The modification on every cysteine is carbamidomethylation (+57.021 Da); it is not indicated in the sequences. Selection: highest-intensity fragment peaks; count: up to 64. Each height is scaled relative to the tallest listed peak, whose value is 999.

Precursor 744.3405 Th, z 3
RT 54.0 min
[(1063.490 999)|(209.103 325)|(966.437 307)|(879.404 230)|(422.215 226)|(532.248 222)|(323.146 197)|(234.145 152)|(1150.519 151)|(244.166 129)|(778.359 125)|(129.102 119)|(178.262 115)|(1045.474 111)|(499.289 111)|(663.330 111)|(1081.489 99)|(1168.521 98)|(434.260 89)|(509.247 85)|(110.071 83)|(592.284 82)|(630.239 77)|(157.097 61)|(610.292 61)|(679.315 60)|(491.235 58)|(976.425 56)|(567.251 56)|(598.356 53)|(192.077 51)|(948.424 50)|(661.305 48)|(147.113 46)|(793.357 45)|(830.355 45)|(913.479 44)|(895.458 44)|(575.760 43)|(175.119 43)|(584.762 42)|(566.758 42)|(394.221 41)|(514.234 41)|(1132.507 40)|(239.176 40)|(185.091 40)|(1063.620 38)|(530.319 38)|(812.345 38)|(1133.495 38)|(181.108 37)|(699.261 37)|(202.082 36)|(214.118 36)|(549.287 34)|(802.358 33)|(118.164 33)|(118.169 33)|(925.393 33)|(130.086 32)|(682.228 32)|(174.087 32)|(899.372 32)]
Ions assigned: 147.113 y1+, 234.145 y2+, 434.260 y4+, 549.287 y5+, 663.330 y6+, 778.359 y7+, 879.404 y8+, 966.437 y9+, 1063.490 y10+, 532.248 y10++, 1150.519 y11+, 575.760 y11++, 129.102 y1-H2O+, 130.086 y1-NH3+, 948.424 y9-H2O+, 1045.474 y10-H2O+, 1132.507 y11-H2O+, 1133.495 y11-NH3+, 566.758 y11-H2O++, 567.251 y11-NH3++, 157.097 SP-CO internal, 174.087 SN-CO internal, 181.108 AH-CO internal, 185.091 SP internal, 202.082 SN internal, 209.103 AH internal, 214.118 NV internal, 323.146 AHN internal, 422.215 AHNV internal, 630.239 PSTDND internal, 110.071 imm. H
ID: RAHNVSTSNNSPSTDNDSISK
Reliability: probable
Modified residues: none
Molecular formula: C87H143N31O38
Theoretical neutral mass: 2230.0210 Da
Precursor mass error: -9.6 ppm
Share of listed intensity explained: 69%
Bond coverage: 10 of 20
Peptide ends: one end was not made by the enzyme
Order not fixed by the main ion series: R1-N10, S18-I19

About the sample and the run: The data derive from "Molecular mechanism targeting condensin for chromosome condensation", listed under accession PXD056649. The sample was sourced from Saccharomyces cerevisiae. Crosslinking mass spectrometry of recombinant budding yeast proteins to map how the shugoshin Sgo1 binds the condensin subunit Ycg1. Full-length Sgo1 with the condensin holo-complex, and an Sgo1 fragment (350-590) with a Ycg1-Brn1 subcomplex, were crosslinked with BS3 or EDC and the crosslinked bands were digested and analysed. Experimental condition: material: recombinant full-length Sgo1 with condensin holo-complex; treatment: BS3 crosslinking; extract: gel band, GluC then trypsin digest. The protein sample was treated with trypsin for digestion. The data come from Orbitrap Fusion Lumos.